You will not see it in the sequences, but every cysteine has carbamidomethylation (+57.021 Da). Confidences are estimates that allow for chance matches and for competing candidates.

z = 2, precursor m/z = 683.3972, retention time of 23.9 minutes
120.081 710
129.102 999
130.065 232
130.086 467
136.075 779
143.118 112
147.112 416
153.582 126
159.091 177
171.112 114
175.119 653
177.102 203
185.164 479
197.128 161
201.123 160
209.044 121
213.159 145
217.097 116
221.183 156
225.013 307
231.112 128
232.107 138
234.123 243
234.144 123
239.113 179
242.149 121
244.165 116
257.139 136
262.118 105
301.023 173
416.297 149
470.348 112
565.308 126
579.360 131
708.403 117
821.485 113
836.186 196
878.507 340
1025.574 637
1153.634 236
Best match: VLQFGLEYLKR 99%
PTMs: none
Chemical formula: C65H104N16O16
Monoisotopic mass: 1364.7816 Da
Explained intensity: 47%
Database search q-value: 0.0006
Measured neutral mass: 1364.780 Da
Identified fragments:
120.081	imm. F
136.075	imm. Y
143.118	GL-CO internal
171.112	GL internal
175.119	y1
185.164	a2
213.159	b2
242.149	LQ internal
416.297	y3
579.360	y4
708.403	y5
821.485	y6
878.507	y7
1025.574	y8
1153.634	y9

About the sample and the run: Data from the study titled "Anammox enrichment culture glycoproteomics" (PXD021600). Species listed for the study: Candidatus Kuenenia stuttgartensis and Candidatus Brocadia sapporoensis. Sample conditions: material: enrichment culture biomass. The protease used was trypsin. The measurements used Q Exactive as the mass spectrometer and HCD for fragmentation.